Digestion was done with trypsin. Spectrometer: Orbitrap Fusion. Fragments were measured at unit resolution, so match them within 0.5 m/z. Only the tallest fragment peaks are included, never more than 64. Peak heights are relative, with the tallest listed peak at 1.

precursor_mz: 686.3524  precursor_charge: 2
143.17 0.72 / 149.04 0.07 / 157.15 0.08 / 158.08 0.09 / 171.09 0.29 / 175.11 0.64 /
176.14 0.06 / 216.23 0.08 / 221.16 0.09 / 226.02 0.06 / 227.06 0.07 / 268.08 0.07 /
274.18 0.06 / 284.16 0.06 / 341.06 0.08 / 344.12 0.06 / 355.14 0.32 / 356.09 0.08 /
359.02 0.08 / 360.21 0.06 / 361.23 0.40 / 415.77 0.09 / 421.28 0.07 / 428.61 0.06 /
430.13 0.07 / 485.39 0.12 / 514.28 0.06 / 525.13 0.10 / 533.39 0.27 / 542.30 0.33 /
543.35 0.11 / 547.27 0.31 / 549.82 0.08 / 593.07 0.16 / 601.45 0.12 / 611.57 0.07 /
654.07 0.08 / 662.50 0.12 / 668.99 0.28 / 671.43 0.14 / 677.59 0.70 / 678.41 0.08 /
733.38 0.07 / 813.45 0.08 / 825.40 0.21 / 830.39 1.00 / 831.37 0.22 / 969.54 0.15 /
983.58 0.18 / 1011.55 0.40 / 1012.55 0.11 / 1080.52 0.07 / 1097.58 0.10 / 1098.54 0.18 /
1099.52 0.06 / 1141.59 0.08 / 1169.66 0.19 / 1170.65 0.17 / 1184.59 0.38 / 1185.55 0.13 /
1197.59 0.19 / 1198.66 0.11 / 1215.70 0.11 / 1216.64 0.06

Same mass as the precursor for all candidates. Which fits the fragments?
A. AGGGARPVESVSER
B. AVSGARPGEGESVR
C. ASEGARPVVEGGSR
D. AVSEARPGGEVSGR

B: AVSGARPGEGESVR. Matched ions (b and y): 3 for A, 15 for B, 6 for C and 7 for D.

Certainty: very strong, 99%
Peaks accounted for: 175.11 [y1], 274.18 [y2], 361.23 [y3], 547.27 [y5], 733.38 [y7], 830.39 [y8], 415.77 [y8²⁺], 601.45 [y12²⁺], 171.09 [b2], 542.30 [b6], 825.40 [b9], 1011.55 [b11], 1098.54 [b12], 549.82 [b12²⁺], 1197.59 [b13], 157.15 [y1-H2O], 158.08 [y1-NH3], 344.12 [y3-NH3], 813.45 [y8-NH3], 969.54 [y9-NH3], 1097.58 [y11-NH3], 1184.59 [y12-NH3], 525.13 [b6-NH3], 1080.52 [b12-H2O], 143.17 [a2], 514.28 [a6], 677.59 [prec-H2O²⁺], 543.35 [b6+i], 831.37 [y8+i], 1012.55 [b11+i], 1099.52 [b12+i], 1185.55 [y12-NH3+i], 1198.66 [b13+i]